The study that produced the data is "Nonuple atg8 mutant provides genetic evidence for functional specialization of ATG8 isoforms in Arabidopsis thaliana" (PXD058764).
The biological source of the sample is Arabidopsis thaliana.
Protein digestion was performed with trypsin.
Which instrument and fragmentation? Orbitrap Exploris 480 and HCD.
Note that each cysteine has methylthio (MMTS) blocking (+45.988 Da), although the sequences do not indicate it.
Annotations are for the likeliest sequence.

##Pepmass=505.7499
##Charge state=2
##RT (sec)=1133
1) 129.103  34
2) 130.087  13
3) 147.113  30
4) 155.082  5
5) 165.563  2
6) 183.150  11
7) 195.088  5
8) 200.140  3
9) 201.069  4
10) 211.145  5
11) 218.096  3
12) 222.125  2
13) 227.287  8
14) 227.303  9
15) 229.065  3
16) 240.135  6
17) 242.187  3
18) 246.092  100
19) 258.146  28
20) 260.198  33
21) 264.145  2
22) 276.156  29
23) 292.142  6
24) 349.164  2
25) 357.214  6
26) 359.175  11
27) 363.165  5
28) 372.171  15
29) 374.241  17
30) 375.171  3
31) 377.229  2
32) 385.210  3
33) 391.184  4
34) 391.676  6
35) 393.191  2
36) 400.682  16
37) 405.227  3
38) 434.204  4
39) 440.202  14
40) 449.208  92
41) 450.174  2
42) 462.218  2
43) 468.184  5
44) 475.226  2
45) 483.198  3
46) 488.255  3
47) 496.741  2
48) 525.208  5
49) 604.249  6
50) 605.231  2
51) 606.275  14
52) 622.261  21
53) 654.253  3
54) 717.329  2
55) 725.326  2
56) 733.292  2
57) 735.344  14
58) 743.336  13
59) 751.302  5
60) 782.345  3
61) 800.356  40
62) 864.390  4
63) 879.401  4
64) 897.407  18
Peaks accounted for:
y1 147.113
y2 276.156
y3 391.184
y5 606.275
y6 743.336
y6^2 372.171
y7 800.356
y7^2 400.682
y8 897.407
y8^2 449.208
b2 211.145
b4 405.227
b7 735.344
b8 864.390
y1-H2O 129.103
y1-NH3 130.087
y2-H2O 258.146
y6-H2O 725.326
y6-H2O^2 363.165
y7-H2O 782.345
y7-H2O^2 391.676
y8-H2O 879.401
y8-H2O^2 440.202
b7-H2O 717.329
a2 183.150
a4 377.229
precursor-H2O^2 496.741
internal-PG 155.082
internal-GH 195.088
internal-PGH 292.142
internal-PGHT 393.191
internal-HTND 468.184
internal-PGHTND 622.261
Match: LPGHTNDEK, 99%
Modified residues: none | Mass error: +2.3 ppm | Matched intensity: 64% | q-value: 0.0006 | Observed mass: 1009.485 Da